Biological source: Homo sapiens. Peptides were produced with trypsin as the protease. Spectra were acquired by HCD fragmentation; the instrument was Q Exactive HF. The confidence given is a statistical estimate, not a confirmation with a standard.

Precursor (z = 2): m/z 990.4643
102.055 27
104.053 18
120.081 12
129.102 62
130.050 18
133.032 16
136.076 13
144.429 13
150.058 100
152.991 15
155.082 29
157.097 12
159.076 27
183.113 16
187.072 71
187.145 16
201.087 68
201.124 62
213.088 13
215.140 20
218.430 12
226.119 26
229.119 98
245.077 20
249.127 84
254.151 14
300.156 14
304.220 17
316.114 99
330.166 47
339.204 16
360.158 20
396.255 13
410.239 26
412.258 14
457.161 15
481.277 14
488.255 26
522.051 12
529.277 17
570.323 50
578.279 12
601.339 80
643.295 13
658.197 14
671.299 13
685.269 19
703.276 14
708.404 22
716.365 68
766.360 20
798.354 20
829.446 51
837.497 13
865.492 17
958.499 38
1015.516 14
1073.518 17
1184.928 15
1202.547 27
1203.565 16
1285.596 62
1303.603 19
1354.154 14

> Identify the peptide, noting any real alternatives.
1. KMDLIDLEDETIDAEVM	near certain, 99%

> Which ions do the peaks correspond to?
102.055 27 Imm-E
104.053 18 Imm-M
120.081 12 unassigned
129.102 62 unassigned
130.050 18 unassigned
133.032 16 unassigned
136.076 13 unassigned
144.429 13 unassigned
150.058 100 y1
152.991 15 unassigned
155.082 29 unassigned
157.097 12 unassigned
159.076 27 unassigned
183.113 16 unassigned
187.072 71 unassigned
187.145 16 unassigned
201.087 68 unassigned
201.124 62 unassigned
213.088 13 unassigned
215.140 20 unassigned
218.430 12 unassigned
226.119 26 unassigned
229.119 98 unassigned
245.077 20 unassigned
249.127 84 y2
254.151 14 unassigned
300.156 14 int(IDA)
304.220 17 unassigned
316.114 99 int(DAE)
330.166 47 int(TID)
339.204 16 unassigned
360.158 20 y3-H2O
396.255 13 unassigned
410.239 26 unassigned
412.258 14 unassigned
457.161 15 unassigned
481.277 14 unassigned
488.255 26 b4
522.051 12 unassigned
529.277 17 unassigned
570.323 50 unassigned
578.279 12 unassigned
601.339 80 b5
643.295 13 unassigned
658.197 14 unassigned
671.299 13 unassigned
685.269 19 unassigned
703.276 14 unassigned
708.404 22 unassigned
716.365 68 b6
766.360 20 b13²⁺
798.354 20 unassigned
829.446 51 b7
837.497 13 unassigned
865.492 17 unassigned
958.499 38 b8
1015.516 14 unassigned
1073.518 17 b9
1184.928 15 unassigned
1202.547 27 unassigned
1203.565 16 unassigned
1285.596 62 b11-H2O
1303.603 19 b11
1354.154 14 unassigned

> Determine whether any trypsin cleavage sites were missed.
1 in total, after K1.

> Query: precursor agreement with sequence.
Against the calculated m/z of 990.4630, the error is +1.3 ppm.

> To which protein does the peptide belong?
Transitional endoplasmic reticulum ATPase (VCP, P55072), residues 426 to 442.

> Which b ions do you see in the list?
b4, b5, b6, b7, b8, b9, b11 and b13.